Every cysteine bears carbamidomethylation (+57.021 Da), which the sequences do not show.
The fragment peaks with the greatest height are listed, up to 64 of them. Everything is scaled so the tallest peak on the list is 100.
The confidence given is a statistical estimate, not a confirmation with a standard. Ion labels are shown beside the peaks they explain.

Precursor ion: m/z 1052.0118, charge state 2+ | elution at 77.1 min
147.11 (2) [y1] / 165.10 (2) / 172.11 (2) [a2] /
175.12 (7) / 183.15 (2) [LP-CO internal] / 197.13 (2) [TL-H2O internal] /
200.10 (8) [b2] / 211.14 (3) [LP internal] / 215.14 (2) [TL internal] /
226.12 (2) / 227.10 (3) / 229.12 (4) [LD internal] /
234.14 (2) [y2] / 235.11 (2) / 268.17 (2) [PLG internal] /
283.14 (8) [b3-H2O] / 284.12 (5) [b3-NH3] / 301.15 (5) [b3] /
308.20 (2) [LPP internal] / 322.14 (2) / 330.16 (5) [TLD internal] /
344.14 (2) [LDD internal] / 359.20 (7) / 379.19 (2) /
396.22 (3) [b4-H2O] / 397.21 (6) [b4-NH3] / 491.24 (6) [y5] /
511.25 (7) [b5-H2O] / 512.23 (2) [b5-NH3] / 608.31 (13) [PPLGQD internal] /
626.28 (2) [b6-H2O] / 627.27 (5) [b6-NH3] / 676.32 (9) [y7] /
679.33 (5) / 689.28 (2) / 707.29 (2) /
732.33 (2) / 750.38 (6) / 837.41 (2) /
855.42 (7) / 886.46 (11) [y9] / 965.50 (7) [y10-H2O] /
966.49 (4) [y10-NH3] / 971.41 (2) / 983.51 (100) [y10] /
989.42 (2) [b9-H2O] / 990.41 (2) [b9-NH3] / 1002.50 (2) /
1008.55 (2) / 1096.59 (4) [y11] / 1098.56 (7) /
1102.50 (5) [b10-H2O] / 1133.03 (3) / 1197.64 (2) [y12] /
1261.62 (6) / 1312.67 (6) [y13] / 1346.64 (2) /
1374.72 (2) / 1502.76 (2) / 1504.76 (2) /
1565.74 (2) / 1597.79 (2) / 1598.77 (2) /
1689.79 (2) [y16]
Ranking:
  QATLDDFDTLPPLGQDAASK 99%
PTMs: none
Calculated monoisotopic mass: 2102.0168 Da
Precursor mass error: -3.7 ppm
Share of listed intensity explained: 74%
Bond coverage: 12 of 19
Precursor neutral mass: 2102.009 Da

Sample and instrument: The biological material was derived from Homo sapiens. Precursors were fragmented using HCD.